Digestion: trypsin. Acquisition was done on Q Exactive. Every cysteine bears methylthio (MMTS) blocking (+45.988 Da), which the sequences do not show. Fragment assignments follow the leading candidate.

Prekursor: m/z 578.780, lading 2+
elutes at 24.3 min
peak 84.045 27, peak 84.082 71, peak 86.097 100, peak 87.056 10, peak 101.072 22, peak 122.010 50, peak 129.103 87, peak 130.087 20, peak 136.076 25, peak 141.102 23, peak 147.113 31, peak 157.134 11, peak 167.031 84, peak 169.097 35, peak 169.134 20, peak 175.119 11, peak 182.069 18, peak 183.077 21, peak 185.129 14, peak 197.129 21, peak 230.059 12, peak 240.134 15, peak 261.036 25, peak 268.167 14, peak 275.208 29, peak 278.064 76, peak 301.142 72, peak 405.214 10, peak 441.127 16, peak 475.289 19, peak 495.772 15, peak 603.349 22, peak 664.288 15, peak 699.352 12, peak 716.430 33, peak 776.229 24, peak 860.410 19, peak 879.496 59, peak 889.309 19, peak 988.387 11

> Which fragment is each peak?
y1 +K = 147.113, y2 +K = 275.208, y4 +AE = 475.289, y5 +Q = 603.349, y6 +L = 716.430, y7 +Y = 879.496, b2 +CQ = 278.064, b3 +Y = 441.127, y1-H2O = 129.103, y1-NH3 = 130.087, y8-NH3++ = 495.772, b2-NH3 = 261.036, a1 = 122.010, internal QYL = 405.214, imm(E-H2O) = 84.045, imm(K-NH3) = 84.082, imm(L/I) = 86.097, imm(Q) = 101.072, imm(Y) = 136.076

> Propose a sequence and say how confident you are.
CQYLQAEKK
How sure: high
Alternative assignments: none

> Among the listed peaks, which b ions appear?
b2 and b3.

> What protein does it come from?
Myosin-9 (Myh9, Q8VDD5), residues 931 to 939.

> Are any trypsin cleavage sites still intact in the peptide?
1 altogether: after K8.

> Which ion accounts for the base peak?
The peak at m/z 86.097 is assigned to imm(L/I), which represents the immonium ion of leucine or isoleucine.